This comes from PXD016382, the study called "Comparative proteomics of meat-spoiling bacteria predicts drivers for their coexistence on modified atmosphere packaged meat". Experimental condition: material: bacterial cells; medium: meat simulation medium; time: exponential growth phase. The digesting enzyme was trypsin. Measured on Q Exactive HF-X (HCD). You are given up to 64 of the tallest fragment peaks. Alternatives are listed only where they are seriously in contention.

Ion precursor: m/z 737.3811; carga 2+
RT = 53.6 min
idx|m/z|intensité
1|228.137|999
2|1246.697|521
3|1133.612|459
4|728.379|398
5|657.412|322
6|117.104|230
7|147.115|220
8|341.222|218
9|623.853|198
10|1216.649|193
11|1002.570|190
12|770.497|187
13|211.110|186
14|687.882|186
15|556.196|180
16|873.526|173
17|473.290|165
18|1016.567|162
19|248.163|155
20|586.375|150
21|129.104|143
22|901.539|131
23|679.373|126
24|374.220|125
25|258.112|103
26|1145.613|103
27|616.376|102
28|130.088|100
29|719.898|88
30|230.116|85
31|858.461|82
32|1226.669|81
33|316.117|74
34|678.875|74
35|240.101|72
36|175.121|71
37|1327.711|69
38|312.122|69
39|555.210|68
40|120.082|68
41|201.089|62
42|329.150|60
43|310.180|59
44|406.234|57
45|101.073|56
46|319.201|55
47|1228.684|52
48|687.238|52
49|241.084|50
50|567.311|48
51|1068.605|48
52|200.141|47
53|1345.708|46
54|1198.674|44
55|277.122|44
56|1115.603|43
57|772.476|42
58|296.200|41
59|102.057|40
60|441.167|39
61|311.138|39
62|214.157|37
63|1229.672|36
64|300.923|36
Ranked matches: {"QEAEDMLAIVAQR": "firm"}
Calculated mass: 1472.7293 Da | Error: +12.4 ppm | Precursor neutral mass: 1472.748 Da | Residues the ladder does not order: Q1-E2, A11-Q12
Peak identities:
  101.073 a1
  102.057 immonium E
  175.121 y1
  230.116 a2
  240.101 b2-18
  241.084 b2-17
  258.112 b2
  311.138 b3-18
  312.122 b3-17
  316.117 internal AED
  329.150 b3
  374.220 y3
  441.167 b4-17
  473.290 y4
  555.210 b5-18
  556.196 b5-17
  586.375 y5
  657.412 y6
  687.238 b6-17
  728.379 prec-18^2+
  770.497 y7
  901.539 y8
  1016.567 y9
  1145.613 y10
  1216.649 y11